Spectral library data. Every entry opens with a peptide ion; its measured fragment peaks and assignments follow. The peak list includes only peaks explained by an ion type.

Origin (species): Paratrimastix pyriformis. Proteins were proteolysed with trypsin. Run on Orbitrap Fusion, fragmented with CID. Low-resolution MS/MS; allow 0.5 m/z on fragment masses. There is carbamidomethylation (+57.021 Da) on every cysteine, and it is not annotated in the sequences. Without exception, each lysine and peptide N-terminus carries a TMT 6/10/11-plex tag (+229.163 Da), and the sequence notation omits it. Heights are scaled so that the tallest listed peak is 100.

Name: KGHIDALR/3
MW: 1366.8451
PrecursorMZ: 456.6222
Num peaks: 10
175.21 12 y1
359.27 40 y3
360.18 3 y3 13C
391.34 13 y7^2 or b3^2
447.79 9 b4^2
450.70 9 precursor-H2O^3
474.34 3 y4
505.36 100 b5^2
541.00 32 b6^2
597.49 40 b7^2
Reliability: confident, 99%

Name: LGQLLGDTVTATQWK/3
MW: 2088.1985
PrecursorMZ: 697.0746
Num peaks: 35
376.32 45 y1
377.47 14 y1 13C
505.47 12 b8-H2O^2
514.48 16 b8^2
528.31 2 b3
555.06 52 b9-H2O^2
562.37 100 y2
563.54 40 y2 13C
605.59 26 b10-H2O^2
614.63 31 b10^2
641.15 99 b11-H2O^2
650.09 10 b11^2
673.37 4 y3-NH3
690.38 12 y3
754.46 8 b5
764.80 23 b13^2
774.40 4 y4-NH3
791.46 15 y4
792.53 9 y4 13C
811.56 2 b6
857.90 85 b14^2
862.55 5 y5
863.62 3 y5 13C
926.68 6 b7
927.67 2 b7 13C
945.53 8 y6-H2O
963.61 9 y6
964.61 7 y6 13C
1009.58 3 b8-H2O
1027.65 5 b8
1028.61 2 b8 13C
1126.78 17 b9
1127.96 14 b9 13C
1227.86 5 b10
1228.83 4 b10 13C
Reliability: confident, 99%

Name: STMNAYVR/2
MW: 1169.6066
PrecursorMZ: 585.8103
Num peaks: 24
175.15 20 y1
257.25 11 y2-NH3
274.26 4 y2
289.33 5 a1
317.36 11 b1
390.41 3 a2
418.22 6 b2
420.21 10 y3-NH3
437.22 4 y3
508.33 7 y4
549.36 13 b3
576.92 82 precursor-H2O^2
605.28 5 y5-NH3
622.36 9 y5
663.32 31 b4
706.38 6 a5
734.42 83 b5
753.39 14 y6
854.49 32 y7
869.46 6 a6
880.38 4 b6-NH3
897.48 100 b6
968.61 7 a7
996.61 69 b7
Reliability: confident, 99%

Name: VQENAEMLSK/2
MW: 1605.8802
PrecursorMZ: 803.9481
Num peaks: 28
301.31 24 a1
329.33 50 b1
376.30 36 y1
457.28 36 b2
463.36 49 y2
558.31 23 a3 or y3-H2O
576.35 44 y3
586.34 52 b3
700.41 46 b4
707.46 82 y4
708.63 7 y4 13C
771.35 35 b5
794.77 39 precursor-H2O^2
836.51 42 y5
900.50 82 b6
907.47 33 y6
908.56 8 y6 13C
1004.46 9 y7-NH3
1021.71 63 y7
1031.56 60 b7
1132.65 10 y8-H2O
1144.70 50 b8
1145.74 7 b8 13C
1150.65 41 y8
1231.75 26 b9
1260.75 15 y9-H2O
1261.72 29 y9-NH3
1278.74 100 y9
Reliability: confident, 99%